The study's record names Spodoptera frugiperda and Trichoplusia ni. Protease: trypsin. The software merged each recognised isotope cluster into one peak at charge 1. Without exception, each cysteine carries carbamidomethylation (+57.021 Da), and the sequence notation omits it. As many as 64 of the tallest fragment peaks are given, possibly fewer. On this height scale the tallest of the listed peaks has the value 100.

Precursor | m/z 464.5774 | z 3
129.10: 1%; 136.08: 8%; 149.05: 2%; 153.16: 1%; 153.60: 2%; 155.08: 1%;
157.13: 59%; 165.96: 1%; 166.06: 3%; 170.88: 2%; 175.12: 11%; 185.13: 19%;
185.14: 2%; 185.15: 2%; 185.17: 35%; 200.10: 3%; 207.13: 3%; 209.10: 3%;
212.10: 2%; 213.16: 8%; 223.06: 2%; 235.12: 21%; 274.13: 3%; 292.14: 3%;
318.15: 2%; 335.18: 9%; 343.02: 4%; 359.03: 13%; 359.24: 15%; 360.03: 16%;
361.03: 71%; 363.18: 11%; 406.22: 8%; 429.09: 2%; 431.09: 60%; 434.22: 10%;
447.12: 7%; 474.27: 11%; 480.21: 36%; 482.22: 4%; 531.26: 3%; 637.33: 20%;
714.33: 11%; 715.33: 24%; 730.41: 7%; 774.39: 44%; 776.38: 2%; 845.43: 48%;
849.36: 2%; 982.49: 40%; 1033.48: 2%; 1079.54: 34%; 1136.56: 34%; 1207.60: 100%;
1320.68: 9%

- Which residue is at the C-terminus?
  That is arginine (R).

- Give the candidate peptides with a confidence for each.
  ALAGPHAHYDIAR (high, 99%)

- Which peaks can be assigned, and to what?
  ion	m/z
immonium Y	136.08
int GP	155.08
a2	157.13
y1	175.12
b2	185.13
int PH-28	207.13
int HA	209.10
int PH	235.12
int GPH	292.14
y3	359.24
int AGPH	363.18
y9-18^2+	531.26
y5	637.33
y6	774.39
y7	845.43
y8	982.49
b10	1033.48
y9	1079.54
y10	1136.56
y11	1207.60
y12	1320.68

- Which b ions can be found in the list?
  b2 and b10.